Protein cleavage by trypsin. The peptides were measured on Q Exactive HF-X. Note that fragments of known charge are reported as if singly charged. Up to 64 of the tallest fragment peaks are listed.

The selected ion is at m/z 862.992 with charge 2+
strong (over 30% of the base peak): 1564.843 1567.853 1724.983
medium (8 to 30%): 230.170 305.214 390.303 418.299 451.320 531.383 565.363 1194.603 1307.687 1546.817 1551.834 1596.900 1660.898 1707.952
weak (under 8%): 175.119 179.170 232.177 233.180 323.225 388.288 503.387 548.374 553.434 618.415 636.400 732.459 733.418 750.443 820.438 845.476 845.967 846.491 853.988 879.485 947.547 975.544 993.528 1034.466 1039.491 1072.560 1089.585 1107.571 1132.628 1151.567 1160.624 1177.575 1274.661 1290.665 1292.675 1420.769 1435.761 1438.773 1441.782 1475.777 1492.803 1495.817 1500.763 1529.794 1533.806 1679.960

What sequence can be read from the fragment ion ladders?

Neutral mass 1723.969 Da (precursor m/z 862.992, 2+).

We read the y series from the C-terminus, starting from water plus a proton (19.018):
y1 451.320: +432.302 = K(+304.21)
y2 565.363: +114.043 = N
y3 636.400: +71.037 = A
y4 750.443: +114.043 = N
y5 879.485: +129.042 = E
y6 993.528: +114.043 = N
y7 1107.571: +114.043 = N
y8 1194.603: +87.032 = S
y9 1307.687: +113.084 = L/I
Subtracting the last y ion from MH+: 417.29 = L/I with the terminal +304.21

Stepping through the b ions from the N-terminus, beginning from a proton (1.007):
b1 418.299: +417.292 = L/I with the terminal +304.21
b2 531.383: +113.084 = L/I
b3 618.415: +87.032 = S
b4 732.459: +114.044 = N
b6 975.544: +243.085 = a gap that could be D + Q, or E + N, or G + W
b7 1089.585: +114.041 = N
b8 1160.624: +71.039 = A
b9 1274.661: +114.037 = N
From the final b ion to the full peptide (MH+, water subtracted): 432.31 = K(+304.21)

Match = [TMTpro]-LISNNENANK[TMTpro], mass (calc.) = 1723.971 Da. Note that the steps do not separate L from I.

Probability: 0.99
Fragment annotation:
305.214,cleaved tag
390.303,a_1
418.299,b_1
451.320,y_1
503.387,a_2
531.383,b_2
565.363,y_2
618.415,b_3
636.400,y_3
732.459,b_4
733.418,y_4-NH3
750.443,y_4
853.988,p-H2O^2
879.485,y_5
947.547,a_6
975.544,b_6
993.528,y_6
1072.560,b_7-NH3
1089.585,b_7
1107.571,y_7
1132.628,a_8
1160.624,b_8
1177.575,y_8-NH3
1194.603,y_8
1274.661,b_9
1290.665,y_9-NH3
1307.687,y_9
1724.983,p